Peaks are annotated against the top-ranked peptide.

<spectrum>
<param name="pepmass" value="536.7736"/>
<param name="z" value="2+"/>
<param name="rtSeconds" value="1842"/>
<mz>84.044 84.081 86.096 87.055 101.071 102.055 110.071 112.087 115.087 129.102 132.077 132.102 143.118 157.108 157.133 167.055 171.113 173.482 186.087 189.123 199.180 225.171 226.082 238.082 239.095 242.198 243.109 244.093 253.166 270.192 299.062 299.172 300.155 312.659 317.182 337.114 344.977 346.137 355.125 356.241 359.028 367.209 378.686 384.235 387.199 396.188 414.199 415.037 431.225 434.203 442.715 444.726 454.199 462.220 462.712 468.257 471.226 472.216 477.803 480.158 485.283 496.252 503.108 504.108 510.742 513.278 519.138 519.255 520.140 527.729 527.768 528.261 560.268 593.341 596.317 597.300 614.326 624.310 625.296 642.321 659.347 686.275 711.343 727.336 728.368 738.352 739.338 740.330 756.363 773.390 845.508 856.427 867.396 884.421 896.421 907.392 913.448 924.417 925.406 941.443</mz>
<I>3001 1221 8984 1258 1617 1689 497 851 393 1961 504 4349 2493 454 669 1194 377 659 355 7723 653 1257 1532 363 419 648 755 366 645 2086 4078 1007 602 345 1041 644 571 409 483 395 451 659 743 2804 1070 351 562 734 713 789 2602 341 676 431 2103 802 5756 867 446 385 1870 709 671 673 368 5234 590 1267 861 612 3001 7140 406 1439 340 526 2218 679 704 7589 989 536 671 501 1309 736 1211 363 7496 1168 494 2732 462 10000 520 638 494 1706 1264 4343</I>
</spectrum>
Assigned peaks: E-H2O immonium (84.044); L/I immonium (86.096); N immonium (87.055); Q immonium (101.071); E immonium (102.055); R-NH3 immonium (112.087); y1 (132.102); y2-H2O (171.113); int(QG) (186.087); y2 (189.123); int(NE-H2O) (226.082); a2 (242.198); int(NQ) (243.109); int(NE) (244.093); b2-NH3 (253.166); b2 (270.192); y3-H2O (299.172); y3-NH3 (300.155); b5-H2O^2 (312.659); y3 (317.182); a3 (356.241); b3-NH3 (367.209); b6^2 (378.686); b3 (384.235); y4-NH3 (414.199); y4 (431.225); b7-NH3^2 (434.203); b7^2 (442.715); b8-H2O^2 (462.220); b8-NH3^2 (462.712); b8^2 (471.226); a4 (485.283); b4-NH3 (496.252); b4 (513.278); prec-H2O^2 (527.768); prec-NH3^2 (528.261); y5 (560.268); a5 (614.326); b5-H2O (624.310); b5-NH3 (625.296); b5 (642.321); a6 (728.368); b6-H2O (738.352); b6-NH3 (739.338); b6 (756.363); a7 (856.427); b7-NH3 (867.396); b7 (884.421); a8 (913.448); b8-NH3 (924.417); b8 (941.443)
Candidate: RLNEENQGL [99%]
Molecular formula: C43H73N15O17
Error: +1.6 ppm
From protein: Rab GTPase-binding effector protein 2 (RABEP2, Q9H5N1)
Position in protein: 379-387
Observed mass: 1071.533 Da
Order taken from the database: R1-L2

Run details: Species sampled: Homo sapiens. Sample details: run type: fraction series; strain: SK-N-MC expressing HLA-A*02:01; material: cells; health: Ewing sarcoma; treatment: interferon gamma; dose: 100 IU/mL; time: 24 h; extract: HLA class I peptides (bb7.2 immunoprecipitation); fraction: 1. Enzyme: none (no digestion step). These are HCD spectra acquired on Orbitrap Fusion.